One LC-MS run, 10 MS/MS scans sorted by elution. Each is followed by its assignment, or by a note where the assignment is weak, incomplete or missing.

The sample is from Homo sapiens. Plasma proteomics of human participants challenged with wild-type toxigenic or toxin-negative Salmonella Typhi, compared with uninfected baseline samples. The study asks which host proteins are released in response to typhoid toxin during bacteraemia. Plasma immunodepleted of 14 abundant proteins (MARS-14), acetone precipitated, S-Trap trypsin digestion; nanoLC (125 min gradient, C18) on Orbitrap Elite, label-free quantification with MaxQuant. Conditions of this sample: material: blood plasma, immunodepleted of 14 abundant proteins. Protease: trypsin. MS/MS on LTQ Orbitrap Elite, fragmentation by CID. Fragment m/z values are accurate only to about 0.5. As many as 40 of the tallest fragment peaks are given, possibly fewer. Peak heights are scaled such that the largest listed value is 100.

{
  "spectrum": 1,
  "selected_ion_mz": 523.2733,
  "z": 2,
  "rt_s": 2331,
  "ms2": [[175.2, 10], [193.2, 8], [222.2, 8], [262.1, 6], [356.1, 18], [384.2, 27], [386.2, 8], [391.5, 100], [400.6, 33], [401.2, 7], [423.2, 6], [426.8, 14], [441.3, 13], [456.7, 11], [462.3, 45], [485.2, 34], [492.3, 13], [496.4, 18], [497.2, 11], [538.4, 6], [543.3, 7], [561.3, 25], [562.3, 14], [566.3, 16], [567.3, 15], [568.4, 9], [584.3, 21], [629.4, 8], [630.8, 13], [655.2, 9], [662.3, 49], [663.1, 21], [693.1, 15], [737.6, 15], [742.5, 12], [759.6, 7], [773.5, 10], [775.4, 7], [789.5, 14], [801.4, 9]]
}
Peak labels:
y1 +R	175.2
y2 +S	262.1
y4 +VT	462.3
y5 +V	561.3
y6 +T	662.3
y7(2+) +H	400.6
b3 +(fo)-FAH	384.2
b4 +T	485.2
b5 +V	584.3
y5-H2O	543.3
y7-H2O(2+)	391.5
b5-H2O	566.3
a3	356.1
What it could be: {"(fo)-FAHTVVTSR": 0.85}
Monoisotopic mass: 1044.5352 Da | Cleavages seen: 6 of 8

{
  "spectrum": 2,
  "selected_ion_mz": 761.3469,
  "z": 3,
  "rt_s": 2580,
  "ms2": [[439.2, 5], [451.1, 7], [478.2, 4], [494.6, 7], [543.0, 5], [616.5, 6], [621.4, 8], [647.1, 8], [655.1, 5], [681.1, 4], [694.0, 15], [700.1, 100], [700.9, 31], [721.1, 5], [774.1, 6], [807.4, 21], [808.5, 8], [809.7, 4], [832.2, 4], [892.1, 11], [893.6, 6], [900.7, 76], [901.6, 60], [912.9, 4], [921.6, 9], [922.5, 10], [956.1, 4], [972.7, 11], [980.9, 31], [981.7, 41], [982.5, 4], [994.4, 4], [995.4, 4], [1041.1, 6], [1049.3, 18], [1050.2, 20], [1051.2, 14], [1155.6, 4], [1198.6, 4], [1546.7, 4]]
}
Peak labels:
y4	621.4
y6 +GE	807.4
y7 +N(deam)	922.5
y9 +FE	1198.6
y14(2+)	900.7
y15(2+) +C(cam)	980.9
y16(2+) +H	1049.3
y16(3+)	700.1
b9(2+)	543.0
b10(2+) +F	616.5
b11(2+) +E	681.1
b15(2+)	912.9
y14-H2O(2+)	892.1
y6 13C	808.5
What it could be: {"AIHC(cam)PRPHDFEN(deam)GEYWPR": 0.90}
Monoisotopic mass: 2281.0123 Da | Cleavages seen: 9 of 17

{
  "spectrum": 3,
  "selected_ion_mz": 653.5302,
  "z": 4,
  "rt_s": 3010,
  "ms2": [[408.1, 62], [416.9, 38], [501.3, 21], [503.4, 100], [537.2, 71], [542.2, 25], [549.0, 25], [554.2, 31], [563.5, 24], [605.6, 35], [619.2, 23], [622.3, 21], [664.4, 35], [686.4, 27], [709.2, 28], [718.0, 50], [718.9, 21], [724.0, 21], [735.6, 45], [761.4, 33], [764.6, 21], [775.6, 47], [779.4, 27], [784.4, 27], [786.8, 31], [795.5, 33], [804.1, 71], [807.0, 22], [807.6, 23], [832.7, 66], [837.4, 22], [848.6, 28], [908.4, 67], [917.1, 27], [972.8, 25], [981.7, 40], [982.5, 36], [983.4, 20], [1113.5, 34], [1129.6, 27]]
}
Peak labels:
y3 +C(cam)TK	408.1
y4 +E	537.2
y6 +EI	779.4
y7 +E	908.4
y8(2+) +P	503.4
b13(2+)	718.0
b14(2+) +D	775.6
b15(2+) +G	804.1
b17(2+) +PE	917.1
b18(2+) +E	981.7
b20(3+) +IE	735.6
What it could be: {"D(-h2o)KATFGC(cam)HDGYSLDGPEEIEC(cam)TK": 0.30, "DKATFGC(cam)HD(-h2o)GYSLDGPEEIEC(cam)TK": 0.30, "DKAT(-h2o)FGC(cam)HDGYSLDGPEEIEC(cam)TK": 0.15, "DKATFGC(cam)HDGYSLD(-h2o)GPEEIEC(cam)TK": 0.05}

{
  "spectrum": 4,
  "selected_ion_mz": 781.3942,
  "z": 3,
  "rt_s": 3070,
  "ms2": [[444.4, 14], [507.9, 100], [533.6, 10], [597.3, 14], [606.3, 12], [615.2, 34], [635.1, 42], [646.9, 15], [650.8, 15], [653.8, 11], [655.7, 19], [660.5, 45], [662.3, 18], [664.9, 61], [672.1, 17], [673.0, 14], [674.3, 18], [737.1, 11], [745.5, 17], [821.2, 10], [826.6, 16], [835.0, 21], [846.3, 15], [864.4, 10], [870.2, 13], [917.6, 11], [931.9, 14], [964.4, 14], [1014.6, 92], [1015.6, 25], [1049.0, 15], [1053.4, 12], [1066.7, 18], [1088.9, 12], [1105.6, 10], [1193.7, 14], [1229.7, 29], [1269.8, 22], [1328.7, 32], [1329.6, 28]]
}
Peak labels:
y4	444.4
y6 +TE	674.3
y9 +SGV	917.6
y10 +P	1014.6
y10(2+)	507.9
b12	1229.7
b13 +V	1328.7
b13(2+)	664.9
b17(2+)	835.0
y10 13C	1015.6
b13 13C	1329.6
What it could be: {"(fo)-VTTVASHTSDSDVPSGVTEVVVK": 0.20, "VTTVASHTSDS(fo)DVPSGVTEVVVK": 0.05}

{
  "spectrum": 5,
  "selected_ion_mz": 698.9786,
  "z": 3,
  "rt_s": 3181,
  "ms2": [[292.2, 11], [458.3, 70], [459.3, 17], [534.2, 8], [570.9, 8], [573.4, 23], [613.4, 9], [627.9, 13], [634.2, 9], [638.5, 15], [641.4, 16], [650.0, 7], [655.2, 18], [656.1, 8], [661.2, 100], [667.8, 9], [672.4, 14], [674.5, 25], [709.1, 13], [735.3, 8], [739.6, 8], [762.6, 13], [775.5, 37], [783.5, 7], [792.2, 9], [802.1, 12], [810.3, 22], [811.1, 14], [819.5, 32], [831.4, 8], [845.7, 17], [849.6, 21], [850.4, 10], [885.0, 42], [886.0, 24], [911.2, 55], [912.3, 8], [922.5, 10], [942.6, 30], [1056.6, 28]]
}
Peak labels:
y4	458.3
y5 +D	573.4
y6 +T	674.5
y7 +T	775.5
y8 +F	922.5
y13(2+)	792.2
y14(2+) +D	849.6
y15(2+) +A	885.0
y16(2+) +D	942.6
b6	641.4
b14(2+)	819.5
b16(2+) +PS	911.2
a6	613.4
y17(3+) or b11(2+)	661.2
y4 13C	459.3
What it could be: {"NPDADKGPW(diox)C(cam)FTTDPSVR": 0.85}
Monoisotopic mass: 2093.9113 Da | Cleavages seen: 11 of 17

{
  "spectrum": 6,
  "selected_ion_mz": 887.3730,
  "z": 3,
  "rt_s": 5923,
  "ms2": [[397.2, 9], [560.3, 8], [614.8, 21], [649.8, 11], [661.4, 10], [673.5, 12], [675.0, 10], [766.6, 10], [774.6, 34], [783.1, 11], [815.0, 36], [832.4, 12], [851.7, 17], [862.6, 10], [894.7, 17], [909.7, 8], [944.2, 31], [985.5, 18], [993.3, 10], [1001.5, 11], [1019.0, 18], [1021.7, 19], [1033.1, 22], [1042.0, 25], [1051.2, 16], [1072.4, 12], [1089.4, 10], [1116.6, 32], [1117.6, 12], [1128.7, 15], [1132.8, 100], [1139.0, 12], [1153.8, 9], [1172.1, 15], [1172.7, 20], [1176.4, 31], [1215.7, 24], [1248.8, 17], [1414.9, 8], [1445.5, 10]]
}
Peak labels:
y3 +SYK	397.2
y4 +Y	560.3
y5 +L	673.5
y6 +T	774.6
y8 +QV	1001.5
y9 +D	1116.6
y10 +V	1215.7
b12	1445.5
b16(2+)	944.2
b18(2+) +TL	1051.2
b19(2+) +Y	1132.8
b20(2+) +S	1176.4
b11-H2O(2+)	649.8
b17-H2O(2+)	985.5
b18-H2O(2+)	1042.0
b21-H2O(2+)	1248.8
b15(2+) or b16-H3PO4(2+)	894.7
y9 13C	1117.6
What it could be: {"S(ph)LPGESEEM(ox)MEEVDQVTLYSYK": 0.40, "SLPGES(ph)EEM(ox)MEEVDQVTLYSYK": 0.20, "SLPGES(ph)EEMM(ox)EEVDQVTLYSYK": 0.20}

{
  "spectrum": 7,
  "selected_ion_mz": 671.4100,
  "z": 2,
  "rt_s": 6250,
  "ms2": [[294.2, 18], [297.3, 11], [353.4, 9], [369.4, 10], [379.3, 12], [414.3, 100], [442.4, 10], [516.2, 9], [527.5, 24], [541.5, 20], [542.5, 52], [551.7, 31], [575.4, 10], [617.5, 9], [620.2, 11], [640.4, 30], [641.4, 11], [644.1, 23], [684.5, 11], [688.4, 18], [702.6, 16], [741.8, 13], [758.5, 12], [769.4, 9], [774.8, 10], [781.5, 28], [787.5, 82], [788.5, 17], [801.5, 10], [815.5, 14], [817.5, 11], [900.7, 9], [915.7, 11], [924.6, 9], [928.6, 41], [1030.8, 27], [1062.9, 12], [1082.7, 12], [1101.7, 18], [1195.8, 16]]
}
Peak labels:
y4	414.3
y5 +I	527.5
y6 +I	640.4
y7 +F	787.5
y8 +K	915.7
y9 +D	1030.8
y10 +A	1101.7
y10(2+)	551.7
b6	702.6
b7 +I	815.5
b8 +I	928.6
b10 +PG	1082.7
b11 +L	1195.8
b3-H2O	294.2
b6-H2O	684.5
y6 13C	641.4
y7 13C	788.5
What it could be: {"(fo)-VLADKFIIPGLK": 0.85}
Monoisotopic mass: 1340.8068 Da | Cleavages seen: 9 of 11

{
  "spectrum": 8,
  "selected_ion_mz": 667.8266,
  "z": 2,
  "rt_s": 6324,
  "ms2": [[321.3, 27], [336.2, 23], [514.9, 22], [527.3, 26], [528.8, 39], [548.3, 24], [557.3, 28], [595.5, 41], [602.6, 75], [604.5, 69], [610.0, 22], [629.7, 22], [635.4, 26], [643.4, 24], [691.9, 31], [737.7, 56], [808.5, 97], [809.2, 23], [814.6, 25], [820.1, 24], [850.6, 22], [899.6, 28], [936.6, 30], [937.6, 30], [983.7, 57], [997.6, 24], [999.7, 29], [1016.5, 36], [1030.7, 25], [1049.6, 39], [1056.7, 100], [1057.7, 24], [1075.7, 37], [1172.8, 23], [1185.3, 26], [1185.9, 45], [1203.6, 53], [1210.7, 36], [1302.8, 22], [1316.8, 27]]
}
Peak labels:
y3 +GFL	336.2
y7	808.5
y8 +Q	936.6
y9 +L	1049.6
b4	527.3
b8	999.7
b9 +G	1056.7
b9(2+)	528.8
b10 +F	1203.6
b10(2+)	602.6
b9 13C	1057.7
What it could be: {"(fo)-EKLQDEDLGFL": 0.80}

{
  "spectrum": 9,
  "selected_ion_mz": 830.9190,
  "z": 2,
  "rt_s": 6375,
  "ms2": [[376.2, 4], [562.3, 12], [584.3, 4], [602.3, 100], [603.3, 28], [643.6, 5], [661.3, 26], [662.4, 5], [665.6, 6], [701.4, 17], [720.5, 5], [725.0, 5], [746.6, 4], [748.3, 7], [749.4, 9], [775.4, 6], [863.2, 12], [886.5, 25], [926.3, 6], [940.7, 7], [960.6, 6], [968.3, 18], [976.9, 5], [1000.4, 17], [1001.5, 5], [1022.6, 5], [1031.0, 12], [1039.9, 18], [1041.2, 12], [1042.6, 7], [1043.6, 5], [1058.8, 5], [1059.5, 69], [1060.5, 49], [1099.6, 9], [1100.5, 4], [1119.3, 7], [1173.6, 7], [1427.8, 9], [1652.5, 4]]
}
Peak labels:
y6	602.3
y7 +V	701.4
y9 +GQ	886.5
y10 +N	1000.4
y11 +V	1099.6
y12(2+) +W	643.6
y13(2+) +Y	725.0
b3 +(fo)-ALY	376.2
b4 +W	562.3
b5 +V	661.3
b6 +N	775.4
b8 +GQ	960.6
b9 +V	1059.5
b13	1427.8
y6-H2O	584.3
b9-NH3	1042.6
y6 13C	603.3
b5 13C	662.4
y10 13C	1001.5
b9-NH3 13C	1043.6
b9 13C	1060.5
y11 13C	1100.5
What it could be: {"(fo)-ALYWVNGQVPDGVSK": 0.90}
Monoisotopic mass: 1659.8257 Da | Cleavages seen: 8 of 14

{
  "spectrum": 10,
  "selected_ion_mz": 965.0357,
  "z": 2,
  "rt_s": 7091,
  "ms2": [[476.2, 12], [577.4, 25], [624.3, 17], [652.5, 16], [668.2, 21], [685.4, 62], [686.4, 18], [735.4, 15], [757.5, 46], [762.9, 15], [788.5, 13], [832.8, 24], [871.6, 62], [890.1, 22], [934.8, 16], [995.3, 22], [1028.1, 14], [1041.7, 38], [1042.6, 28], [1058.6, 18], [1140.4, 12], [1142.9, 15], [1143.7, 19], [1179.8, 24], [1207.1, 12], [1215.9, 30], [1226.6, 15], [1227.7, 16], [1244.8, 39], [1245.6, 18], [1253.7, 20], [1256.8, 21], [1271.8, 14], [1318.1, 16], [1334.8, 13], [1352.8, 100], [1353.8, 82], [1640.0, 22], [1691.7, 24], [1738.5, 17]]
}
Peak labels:
y6	685.4
y7 +W	871.6
y9 +GL	1041.7
y10 +T	1142.9
y12 +PL	1352.8
b4	577.4
b9	1058.6
b10 +W	1244.8
y12-H2O	1334.8
b10-H2O	1226.6
b10-NH3	1227.7
y6 13C	686.4
y9 13C	1042.6
b10 13C	1245.6
y12 13C	1353.8
What it could be: {"(fo)-KFIC(cam)PLTGLWPINTLK": 0.25, "K(fo)FIC(cam)PLTGLWPINTLK": 0.10}